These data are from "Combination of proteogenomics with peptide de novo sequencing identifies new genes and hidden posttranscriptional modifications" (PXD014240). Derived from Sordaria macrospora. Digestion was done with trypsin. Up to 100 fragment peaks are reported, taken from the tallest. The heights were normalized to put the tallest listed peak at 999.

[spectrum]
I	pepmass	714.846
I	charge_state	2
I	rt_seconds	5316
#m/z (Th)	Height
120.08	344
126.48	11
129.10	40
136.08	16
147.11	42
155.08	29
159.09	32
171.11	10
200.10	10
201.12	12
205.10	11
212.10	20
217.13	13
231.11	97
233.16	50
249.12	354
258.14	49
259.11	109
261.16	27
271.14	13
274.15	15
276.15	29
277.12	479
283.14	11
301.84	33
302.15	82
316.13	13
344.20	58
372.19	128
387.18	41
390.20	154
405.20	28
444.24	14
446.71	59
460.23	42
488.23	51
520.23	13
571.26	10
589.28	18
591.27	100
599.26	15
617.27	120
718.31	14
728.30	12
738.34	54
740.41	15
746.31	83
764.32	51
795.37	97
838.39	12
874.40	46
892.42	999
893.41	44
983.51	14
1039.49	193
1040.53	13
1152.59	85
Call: EFLFPGFWEEK, confident, 99%
Chemical formula: C72H93N13O18 | Theoretical neutral mass: 1427.6762 Da | Explained intensity: 85% | Backbone bonds with an ion: 9 of 10 | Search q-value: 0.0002 | Protein's organism: Sordaria macrospora | Precursor neutral mass: 1427.677 Da
Annotated peaks:
  892.42 y7
  277.12 b2
  249.12 a2
  120.08 imm. F
  1039.49 y8
  390.20 b3
  372.19 b3-H2O
  617.27 internal PGFWE
  259.11 b2-H2O
  591.27 y4
  795.37 y6
  746.31 internal PGFWEE
  302.15 internal FPG
  446.71 y7 2+
  738.34 y5
  488.23 internal PGFW
  233.16 internal FL-CO
  258.14 y2-H2O
  874.40 y7-H2O
  147.11 y1
  387.18 y3-H2O
  129.10 y1-H2O
  159.09 imm. W
  276.15 y2
  155.08 internal PG
  405.20 y3
  261.16 internal FL
  316.13 internal WE